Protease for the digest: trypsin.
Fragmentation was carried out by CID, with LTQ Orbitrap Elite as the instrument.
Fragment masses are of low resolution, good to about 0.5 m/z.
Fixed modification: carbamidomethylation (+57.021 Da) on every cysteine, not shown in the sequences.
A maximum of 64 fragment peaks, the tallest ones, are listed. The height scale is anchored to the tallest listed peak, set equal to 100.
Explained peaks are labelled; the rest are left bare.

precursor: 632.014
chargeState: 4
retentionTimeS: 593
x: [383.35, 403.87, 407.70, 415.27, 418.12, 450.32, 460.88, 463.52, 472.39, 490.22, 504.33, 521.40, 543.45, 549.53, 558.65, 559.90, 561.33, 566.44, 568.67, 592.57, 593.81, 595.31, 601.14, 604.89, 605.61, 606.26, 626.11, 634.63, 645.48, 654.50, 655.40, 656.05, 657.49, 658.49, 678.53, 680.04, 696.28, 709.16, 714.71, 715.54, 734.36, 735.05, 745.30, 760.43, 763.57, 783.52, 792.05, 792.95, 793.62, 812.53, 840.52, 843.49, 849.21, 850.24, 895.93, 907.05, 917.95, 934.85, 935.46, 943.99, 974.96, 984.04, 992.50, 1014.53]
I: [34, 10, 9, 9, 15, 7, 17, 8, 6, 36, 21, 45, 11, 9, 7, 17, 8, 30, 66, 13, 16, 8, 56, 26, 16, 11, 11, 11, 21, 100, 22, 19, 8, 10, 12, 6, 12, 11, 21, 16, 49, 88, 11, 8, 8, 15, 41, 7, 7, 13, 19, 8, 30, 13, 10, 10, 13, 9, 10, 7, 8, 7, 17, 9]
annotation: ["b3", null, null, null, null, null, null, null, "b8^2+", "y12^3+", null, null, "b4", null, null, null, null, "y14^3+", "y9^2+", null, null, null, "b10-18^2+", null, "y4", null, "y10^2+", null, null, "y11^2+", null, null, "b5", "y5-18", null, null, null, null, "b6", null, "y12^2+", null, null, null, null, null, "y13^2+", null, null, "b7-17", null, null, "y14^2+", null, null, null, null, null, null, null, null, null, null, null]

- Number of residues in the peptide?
  Number of residues: 21.

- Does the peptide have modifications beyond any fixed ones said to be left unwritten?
  Nope.

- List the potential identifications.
  RLLCNGDNDCGDQSDEANCRR
Match probability: 99%
Not ruled out: -